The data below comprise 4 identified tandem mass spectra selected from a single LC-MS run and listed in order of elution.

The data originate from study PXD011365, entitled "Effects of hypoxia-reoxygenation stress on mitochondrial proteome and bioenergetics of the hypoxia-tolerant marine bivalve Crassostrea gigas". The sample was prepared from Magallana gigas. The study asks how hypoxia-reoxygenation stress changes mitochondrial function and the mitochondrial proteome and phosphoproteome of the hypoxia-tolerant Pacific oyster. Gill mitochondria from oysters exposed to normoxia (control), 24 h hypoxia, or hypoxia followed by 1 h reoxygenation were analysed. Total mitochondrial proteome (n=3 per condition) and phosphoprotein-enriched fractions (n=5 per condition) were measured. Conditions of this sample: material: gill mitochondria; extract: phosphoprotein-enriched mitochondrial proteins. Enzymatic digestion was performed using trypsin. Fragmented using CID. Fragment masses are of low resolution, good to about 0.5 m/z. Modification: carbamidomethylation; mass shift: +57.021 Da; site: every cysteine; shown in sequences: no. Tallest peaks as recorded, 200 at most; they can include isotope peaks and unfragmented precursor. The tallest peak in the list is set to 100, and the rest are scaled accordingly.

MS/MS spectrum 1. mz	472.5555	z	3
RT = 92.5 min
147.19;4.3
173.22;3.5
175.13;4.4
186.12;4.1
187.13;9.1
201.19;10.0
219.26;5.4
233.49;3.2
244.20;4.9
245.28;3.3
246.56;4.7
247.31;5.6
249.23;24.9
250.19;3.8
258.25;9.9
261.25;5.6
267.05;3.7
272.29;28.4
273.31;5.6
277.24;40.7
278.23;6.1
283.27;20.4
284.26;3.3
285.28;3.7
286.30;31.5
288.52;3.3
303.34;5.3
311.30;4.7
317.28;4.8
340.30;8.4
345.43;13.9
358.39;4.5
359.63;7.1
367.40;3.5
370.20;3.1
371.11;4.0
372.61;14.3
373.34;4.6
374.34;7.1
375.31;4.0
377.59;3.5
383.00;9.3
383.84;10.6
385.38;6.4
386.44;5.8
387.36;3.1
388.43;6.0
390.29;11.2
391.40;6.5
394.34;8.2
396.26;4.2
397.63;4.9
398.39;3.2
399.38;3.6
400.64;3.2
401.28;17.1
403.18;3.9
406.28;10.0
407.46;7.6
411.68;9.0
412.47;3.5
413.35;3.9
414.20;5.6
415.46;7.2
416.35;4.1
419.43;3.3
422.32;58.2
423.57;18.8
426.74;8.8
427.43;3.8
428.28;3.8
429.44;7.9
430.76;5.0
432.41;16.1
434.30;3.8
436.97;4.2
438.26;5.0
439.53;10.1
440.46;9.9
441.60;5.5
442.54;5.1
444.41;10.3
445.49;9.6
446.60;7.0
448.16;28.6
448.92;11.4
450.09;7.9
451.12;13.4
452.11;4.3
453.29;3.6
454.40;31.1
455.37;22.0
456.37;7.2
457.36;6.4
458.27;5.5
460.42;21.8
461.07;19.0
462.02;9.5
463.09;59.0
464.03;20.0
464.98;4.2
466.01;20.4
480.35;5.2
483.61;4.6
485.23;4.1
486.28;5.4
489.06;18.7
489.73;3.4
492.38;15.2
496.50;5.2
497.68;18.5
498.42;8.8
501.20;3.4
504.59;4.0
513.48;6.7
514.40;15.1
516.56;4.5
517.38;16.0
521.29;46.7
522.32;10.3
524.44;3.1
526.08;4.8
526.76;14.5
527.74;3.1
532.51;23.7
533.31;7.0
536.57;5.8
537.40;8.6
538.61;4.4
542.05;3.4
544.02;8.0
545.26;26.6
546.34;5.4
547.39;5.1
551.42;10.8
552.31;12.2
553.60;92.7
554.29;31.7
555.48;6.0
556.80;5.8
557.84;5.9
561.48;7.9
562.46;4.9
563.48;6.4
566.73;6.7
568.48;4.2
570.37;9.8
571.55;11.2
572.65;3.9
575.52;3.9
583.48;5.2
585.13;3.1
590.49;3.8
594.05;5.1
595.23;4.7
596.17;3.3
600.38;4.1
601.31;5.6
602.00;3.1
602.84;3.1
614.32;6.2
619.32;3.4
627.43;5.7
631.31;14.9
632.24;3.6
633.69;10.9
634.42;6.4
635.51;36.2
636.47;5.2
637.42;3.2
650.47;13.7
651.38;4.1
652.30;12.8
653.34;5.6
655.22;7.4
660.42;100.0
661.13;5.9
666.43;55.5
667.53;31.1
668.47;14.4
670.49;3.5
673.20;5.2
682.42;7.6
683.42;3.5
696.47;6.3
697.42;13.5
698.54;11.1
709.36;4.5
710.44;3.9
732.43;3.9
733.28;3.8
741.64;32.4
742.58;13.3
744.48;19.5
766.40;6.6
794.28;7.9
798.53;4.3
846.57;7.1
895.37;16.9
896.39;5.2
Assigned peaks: 147.19 y1+, 249.23 a2+, 277.24 b2+, 383.00 y6++, 383.84 b6++, 406.28 b3+, 422.32 y3+, 448.16 b7++ or y7++, 521.29 y4+ or b4+, 570.37 y9++, 571.55 b9++, 635.51 b10++, 650.47 y5+, 651.38 y5+ isotope, 652.30 b5+, 653.34 b5+ isotope, 766.40 b6+, 895.37 b7+ or y7+
Best match: YIEDMNEVFQK
How sure: 99%
Not ruled out: nothing close
Monoisotopic mass: 1414.6439 Da; Residues the ladder does not order: Y1-I2, D4-M5, E7-V8

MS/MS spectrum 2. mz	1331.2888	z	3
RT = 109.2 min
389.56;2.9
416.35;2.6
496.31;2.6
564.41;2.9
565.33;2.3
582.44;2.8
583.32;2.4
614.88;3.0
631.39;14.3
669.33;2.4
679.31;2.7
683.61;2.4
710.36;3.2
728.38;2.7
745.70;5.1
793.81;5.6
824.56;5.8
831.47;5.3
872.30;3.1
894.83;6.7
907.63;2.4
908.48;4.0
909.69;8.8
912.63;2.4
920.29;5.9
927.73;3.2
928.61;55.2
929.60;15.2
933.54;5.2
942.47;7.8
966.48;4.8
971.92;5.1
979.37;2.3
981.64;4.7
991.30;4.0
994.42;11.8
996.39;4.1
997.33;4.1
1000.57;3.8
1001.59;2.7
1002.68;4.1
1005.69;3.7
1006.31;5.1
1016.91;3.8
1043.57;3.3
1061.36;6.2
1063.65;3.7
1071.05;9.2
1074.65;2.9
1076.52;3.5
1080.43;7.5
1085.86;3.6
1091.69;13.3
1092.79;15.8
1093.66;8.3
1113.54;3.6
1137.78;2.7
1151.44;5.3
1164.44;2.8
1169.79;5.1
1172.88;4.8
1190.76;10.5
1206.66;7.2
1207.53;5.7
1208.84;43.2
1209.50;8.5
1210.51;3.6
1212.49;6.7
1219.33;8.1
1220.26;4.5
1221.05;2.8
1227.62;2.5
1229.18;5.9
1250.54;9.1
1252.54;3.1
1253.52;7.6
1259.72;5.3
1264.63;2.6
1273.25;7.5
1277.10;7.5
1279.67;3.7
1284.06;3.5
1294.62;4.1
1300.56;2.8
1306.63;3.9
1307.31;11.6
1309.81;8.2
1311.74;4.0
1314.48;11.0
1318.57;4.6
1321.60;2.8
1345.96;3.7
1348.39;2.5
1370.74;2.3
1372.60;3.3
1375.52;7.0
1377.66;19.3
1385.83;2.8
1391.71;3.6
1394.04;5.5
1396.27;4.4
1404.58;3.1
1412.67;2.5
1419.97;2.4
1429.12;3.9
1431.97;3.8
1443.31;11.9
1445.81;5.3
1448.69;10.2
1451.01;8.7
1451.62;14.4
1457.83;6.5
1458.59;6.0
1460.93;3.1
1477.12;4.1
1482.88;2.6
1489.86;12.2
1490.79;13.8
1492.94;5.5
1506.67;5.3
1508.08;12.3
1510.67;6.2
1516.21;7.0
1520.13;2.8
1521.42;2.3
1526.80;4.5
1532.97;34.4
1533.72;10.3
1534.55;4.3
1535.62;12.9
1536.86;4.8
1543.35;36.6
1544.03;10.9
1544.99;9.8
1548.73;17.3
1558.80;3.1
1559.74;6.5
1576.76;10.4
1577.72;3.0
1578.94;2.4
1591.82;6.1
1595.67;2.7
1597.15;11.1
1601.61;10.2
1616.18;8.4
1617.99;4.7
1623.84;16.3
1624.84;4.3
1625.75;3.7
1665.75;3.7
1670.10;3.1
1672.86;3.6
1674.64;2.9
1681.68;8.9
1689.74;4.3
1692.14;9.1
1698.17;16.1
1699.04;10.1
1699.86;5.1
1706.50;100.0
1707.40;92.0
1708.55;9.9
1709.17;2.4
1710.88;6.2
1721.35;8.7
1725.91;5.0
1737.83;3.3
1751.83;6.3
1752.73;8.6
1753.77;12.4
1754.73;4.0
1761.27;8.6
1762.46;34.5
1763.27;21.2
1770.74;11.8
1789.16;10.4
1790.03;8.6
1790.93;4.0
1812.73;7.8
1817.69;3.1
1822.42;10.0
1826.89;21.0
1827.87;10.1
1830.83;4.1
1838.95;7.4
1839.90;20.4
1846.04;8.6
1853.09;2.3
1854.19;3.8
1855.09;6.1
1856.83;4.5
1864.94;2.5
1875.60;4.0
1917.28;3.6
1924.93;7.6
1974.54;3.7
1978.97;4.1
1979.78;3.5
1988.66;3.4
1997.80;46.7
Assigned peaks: 416.35 y4+, 564.41 b6-H2O+, 582.44 b6+, 631.39 y6+, 831.47 y8+, 908.48 b9+, 928.61 y9+, 929.60 y9+ isotope, 1091.69 y10+, 1206.66 y11+, 1207.53 y11+ isotope, 1208.84 y22++, 1451.62 b27++, 1489.86 b14+, 1490.79 b14+ isotope, 1532.97 b28++, 1558.80 b15-H2O+, 1559.74 b15-NH3+, 1576.76 b15+, 1577.72 b15+ isotope, 1681.68 b31++, 1751.83 y16+, 1789.16 b33++, 1846.04 b18+
Best match: LGGIIQPNDGNCHLSPDGMYTESSNQDYPSISQVAVK
How sure: 90%
Not ruled out: nothing close
Monoisotopic mass: 3990.8364 Da; Residues the ladder does not order: L1-Q6, P7-D9, G10-L14, P16-G18, M19-T21, E22-Q26, S30-I31, S32-Q33, V34-K37

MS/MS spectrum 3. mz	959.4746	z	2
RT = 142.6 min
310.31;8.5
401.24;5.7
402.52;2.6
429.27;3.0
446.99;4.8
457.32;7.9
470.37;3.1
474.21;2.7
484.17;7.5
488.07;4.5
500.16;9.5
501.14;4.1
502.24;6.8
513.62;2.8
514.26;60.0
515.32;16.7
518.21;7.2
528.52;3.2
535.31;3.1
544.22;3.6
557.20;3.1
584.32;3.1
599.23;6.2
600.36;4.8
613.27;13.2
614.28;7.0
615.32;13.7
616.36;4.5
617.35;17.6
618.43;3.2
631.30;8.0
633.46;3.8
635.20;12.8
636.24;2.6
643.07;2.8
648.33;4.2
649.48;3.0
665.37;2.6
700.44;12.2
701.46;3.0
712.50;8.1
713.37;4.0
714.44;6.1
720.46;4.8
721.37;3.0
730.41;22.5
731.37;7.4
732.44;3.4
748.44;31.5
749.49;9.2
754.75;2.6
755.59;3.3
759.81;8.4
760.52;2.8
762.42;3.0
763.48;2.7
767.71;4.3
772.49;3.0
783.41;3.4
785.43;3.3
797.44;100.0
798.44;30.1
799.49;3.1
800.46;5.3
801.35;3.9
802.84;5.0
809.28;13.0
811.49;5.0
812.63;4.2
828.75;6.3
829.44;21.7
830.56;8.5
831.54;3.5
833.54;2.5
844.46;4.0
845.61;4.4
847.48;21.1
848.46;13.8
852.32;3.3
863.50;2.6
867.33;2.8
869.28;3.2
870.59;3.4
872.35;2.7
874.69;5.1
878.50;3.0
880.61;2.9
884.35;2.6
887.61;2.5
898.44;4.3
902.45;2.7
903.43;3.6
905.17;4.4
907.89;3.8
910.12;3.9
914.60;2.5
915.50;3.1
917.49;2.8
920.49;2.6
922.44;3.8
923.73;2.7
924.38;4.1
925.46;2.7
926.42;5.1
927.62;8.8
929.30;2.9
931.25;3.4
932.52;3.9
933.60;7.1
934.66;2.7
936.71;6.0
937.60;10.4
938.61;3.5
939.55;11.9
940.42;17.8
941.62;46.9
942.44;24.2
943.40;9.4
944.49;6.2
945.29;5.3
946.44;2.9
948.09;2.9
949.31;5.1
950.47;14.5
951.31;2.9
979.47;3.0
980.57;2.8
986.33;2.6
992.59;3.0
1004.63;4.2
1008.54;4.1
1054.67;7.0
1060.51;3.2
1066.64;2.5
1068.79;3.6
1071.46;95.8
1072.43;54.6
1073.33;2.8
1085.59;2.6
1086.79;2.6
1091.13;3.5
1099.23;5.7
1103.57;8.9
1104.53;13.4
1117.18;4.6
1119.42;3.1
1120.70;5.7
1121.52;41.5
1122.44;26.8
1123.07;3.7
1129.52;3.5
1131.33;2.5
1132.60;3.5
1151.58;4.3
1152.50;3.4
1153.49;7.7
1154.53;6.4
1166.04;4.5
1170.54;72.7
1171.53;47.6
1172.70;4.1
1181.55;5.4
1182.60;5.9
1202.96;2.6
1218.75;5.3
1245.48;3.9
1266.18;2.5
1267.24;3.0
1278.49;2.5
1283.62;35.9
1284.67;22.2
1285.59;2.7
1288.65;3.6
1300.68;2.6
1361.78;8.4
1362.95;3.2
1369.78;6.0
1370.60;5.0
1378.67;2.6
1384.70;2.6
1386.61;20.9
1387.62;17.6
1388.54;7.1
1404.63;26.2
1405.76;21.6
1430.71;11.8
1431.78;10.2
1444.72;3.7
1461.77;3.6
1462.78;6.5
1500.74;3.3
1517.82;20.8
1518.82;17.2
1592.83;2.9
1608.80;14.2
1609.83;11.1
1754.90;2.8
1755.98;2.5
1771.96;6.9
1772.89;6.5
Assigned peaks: 310.31 y2+, 401.24 b4+, 457.32 y3+, 514.26 y4+, 515.32 y4+ isotope, 613.27 y5+, 614.28 y5+ isotope, 617.35 b6-H2O+, 618.43 b6-H2O+ isotope, 635.20 b6+, 636.24 b6+ isotope, 700.44 y6+, 701.46 y6+ isotope, 720.46 a7+, 730.41 b7-H2O+, 731.37 b7-H2O+ isotope, 748.44 b7+, 749.49 b7+ isotope, 797.44 y7+, 798.44 y7+ isotope, 829.44 b8-H2O+, 830.56 b8-H2O+ isotope, 847.48 b8+, 848.46 b8+ isotope, 940.42 y8-NH3+, 950.47 parent-H2O++, 1071.46 y9+, 1072.43 y9+ isotope, 1103.57 b10-H2O+, 1104.53 b10-NH3+, 1121.52 b10+, 1122.44 b10+ isotope, 1153.49 y10-NH3+, 1154.53 y10-NH3+ isotope, 1170.54 y10+, 1171.53 y10+ isotope, 1283.62 y11+, 1284.67 y11+ isotope, 1386.61 b13-H2O+, 1404.63 b13+, 1405.76 b13+ isotope, 1430.71 y12+, 1431.78 y12+ isotope, 1444.72 b14-NH3+, 1461.77 b14+, 1500.74 y13-NH3+, 1517.82 y13+, 1518.82 y13+ isotope, 1608.80 b15+, 1609.83 b15+ isotope
Best match: DSVVSFIVNCPSVGFYK
How sure: 99%
Not ruled out: nothing close
Monoisotopic mass: 1916.9342 Da; Residues the ladder does not order: D1-V4, N9-C10, Y16-K17

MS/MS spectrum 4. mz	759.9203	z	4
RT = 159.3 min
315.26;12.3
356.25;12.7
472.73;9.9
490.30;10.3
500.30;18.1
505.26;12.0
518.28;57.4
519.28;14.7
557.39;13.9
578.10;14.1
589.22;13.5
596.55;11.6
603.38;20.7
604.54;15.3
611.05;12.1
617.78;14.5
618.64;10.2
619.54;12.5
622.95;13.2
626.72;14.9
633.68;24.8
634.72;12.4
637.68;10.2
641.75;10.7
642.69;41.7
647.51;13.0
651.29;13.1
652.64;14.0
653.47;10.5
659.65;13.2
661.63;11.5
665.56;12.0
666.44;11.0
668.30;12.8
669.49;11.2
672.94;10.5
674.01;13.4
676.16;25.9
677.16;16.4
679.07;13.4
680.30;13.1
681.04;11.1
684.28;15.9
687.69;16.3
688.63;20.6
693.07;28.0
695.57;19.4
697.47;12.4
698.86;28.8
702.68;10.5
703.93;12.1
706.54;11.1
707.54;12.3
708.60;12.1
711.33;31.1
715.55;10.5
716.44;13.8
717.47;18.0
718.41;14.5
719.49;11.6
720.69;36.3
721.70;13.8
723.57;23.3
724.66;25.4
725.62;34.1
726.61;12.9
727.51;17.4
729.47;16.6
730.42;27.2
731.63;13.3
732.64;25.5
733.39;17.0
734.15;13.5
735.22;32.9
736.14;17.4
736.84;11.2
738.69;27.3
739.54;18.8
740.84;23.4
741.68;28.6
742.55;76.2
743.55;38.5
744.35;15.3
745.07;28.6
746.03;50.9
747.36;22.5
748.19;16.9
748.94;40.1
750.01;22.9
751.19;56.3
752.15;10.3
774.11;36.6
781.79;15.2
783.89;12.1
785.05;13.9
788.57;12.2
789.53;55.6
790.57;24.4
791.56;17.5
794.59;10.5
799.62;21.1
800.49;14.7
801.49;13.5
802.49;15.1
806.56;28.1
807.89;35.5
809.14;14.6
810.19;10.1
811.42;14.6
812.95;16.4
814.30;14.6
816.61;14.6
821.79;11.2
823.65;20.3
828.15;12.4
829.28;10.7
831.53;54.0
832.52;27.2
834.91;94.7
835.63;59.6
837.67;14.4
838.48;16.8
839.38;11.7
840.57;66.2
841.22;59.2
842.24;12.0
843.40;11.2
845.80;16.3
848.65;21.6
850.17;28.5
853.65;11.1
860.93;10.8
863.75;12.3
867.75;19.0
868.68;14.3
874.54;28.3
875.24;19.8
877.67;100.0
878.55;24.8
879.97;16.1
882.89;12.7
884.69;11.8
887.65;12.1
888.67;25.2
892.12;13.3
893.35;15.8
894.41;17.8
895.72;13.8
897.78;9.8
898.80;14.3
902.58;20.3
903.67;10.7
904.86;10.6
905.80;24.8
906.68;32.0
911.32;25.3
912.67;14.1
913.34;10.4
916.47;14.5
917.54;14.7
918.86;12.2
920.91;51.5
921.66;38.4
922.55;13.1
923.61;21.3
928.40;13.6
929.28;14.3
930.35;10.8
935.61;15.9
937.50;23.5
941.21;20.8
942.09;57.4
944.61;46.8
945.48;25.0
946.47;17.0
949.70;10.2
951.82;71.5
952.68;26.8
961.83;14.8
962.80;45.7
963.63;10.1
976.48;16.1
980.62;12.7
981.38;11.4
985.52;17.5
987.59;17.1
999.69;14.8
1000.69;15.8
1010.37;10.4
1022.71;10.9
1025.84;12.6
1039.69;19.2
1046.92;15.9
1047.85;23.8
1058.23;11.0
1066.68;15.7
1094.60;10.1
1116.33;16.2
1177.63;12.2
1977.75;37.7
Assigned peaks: 490.30 b5+, 518.28 y4+, 519.28 y4+ isotope, 603.38 b6+, 642.69 y12++, 720.69 b14++, 735.22 y14++, 785.05 b15++, 789.53 y7+, 790.57 y7+ isotope, 799.62 y15++, 831.53 b8+, 832.52 b8+ isotope, 834.91 y16++, 877.67 b17++, 902.58 y8+, 903.67 y8+ isotope, 942.09 y18++, 944.61 b9+, 945.48 b9+ isotope, 962.80 b19++, 999.69 y9+
Best match: AFAEALEVIPITLAENAGLNPIATVTELR
How sure: 90%
Not ruled out: nothing close
Monoisotopic mass: 3035.6543 Da; Residues the ladder does not order: A1-A5, E7-V8, P10-I11, T12-L13, N16-A17, G18-L19, A23-V25, T26-R29